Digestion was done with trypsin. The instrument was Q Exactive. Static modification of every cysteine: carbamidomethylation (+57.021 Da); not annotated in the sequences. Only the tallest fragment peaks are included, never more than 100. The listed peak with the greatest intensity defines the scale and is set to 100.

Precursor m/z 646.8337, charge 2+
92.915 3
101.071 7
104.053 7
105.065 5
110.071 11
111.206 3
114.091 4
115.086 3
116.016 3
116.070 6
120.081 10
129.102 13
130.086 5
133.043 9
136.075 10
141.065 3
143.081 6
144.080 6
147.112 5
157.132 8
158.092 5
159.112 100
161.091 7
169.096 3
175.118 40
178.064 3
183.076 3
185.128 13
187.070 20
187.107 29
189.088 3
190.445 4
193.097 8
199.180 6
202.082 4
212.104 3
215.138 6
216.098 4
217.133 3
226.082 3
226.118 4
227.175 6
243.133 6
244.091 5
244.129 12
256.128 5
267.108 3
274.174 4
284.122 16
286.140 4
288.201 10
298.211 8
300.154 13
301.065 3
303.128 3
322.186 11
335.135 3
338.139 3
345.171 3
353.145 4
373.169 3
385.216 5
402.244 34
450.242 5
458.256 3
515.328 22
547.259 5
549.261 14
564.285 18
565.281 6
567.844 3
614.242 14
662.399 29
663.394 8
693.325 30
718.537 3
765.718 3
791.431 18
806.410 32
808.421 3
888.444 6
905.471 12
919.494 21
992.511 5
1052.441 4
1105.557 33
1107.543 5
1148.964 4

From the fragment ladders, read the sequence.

Precursor neutral mass is 1291.653 Da (m/z 646.8337, charge state 2+).

The y series goes from the C-terminus, and its starting value is water plus a proton (19.018):
y1 175.118: +156.100 = R
y2 288.201: +113.083 = L/I
y3 402.244: +114.043 = N
y4 515.328: +113.084 = L/I
y5 662.399: +147.071 = F
y6 791.431: +129.032 = E
y7 905.471: +114.040 = N
y8 992.511: +87.040 = S
Delta mass, final y ion to intact peptide (MH+): 300.15 = a stretch of undetermined residues

Result: [300.15]SNEFLNLR, incomplete where a mass is shown. Leu and Ile weigh the same, so both are written L.

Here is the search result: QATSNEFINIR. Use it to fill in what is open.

Gap 300.15 -> QAT (300.143)
Calculated mass 1291.652 Da; observed 1291.653 Da.

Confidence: 99%
Ions assigned: a1 = 101.071, imm(F) = 120.081, y1-17 = 158.092, y1 = 175.118, b2-17 = 183.076, b3-17 = 284.122, y2 = 288.201, int. TSN = 303.128, y3-17 = 385.216, y3 = 402.244, y4 = 515.328, b6-17 = 614.242, y5 = 662.399, y6 = 791.431, y7 = 905.471, y8 = 992.511
Likely interfering peptide: SVGELLENQFR, 2+, precursor 646.33. Ions: b2 = 187.107, b3 = 244.129, y2 = 322.186, b4 = 373.169, y3 = 450.242, y4 = 564.285, y5 = 693.325, y6 = 806.410, y7 = 919.494, y9 = 1105.557